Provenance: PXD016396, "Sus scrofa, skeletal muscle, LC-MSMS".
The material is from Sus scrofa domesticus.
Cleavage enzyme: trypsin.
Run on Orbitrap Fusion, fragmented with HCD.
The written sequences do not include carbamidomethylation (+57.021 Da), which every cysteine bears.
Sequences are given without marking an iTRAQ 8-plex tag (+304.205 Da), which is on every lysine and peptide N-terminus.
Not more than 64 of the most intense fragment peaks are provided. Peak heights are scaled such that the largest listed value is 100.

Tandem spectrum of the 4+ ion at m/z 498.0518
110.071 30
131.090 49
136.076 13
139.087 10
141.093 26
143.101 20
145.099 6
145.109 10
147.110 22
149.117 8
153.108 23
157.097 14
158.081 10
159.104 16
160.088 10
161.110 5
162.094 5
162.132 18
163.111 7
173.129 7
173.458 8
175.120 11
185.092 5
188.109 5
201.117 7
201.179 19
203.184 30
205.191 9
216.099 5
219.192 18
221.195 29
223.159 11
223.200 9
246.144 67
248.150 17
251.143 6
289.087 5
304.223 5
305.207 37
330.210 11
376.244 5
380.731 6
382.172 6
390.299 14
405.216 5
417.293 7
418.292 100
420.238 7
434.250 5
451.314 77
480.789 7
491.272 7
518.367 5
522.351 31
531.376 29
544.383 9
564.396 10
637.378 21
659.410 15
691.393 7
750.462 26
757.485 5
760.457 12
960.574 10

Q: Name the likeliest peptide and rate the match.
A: ILPSNTVSLTHAK (confidence 0.99)

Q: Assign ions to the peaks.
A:
451.31	y(1) +K
522.35	y(2) +A
659.41	y(3) +H
330.21	y(3)++
760.46	y(4) +T
380.73	y(4)++
960.57	y(6) +SL
480.79	y(6)++
418.29	b(1) +I
531.38	b(2) +L
390.30	a(1)
110.07	imm H

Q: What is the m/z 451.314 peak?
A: At m/z 451.314: y(1), corresponding to the last residue (K), charge 1+.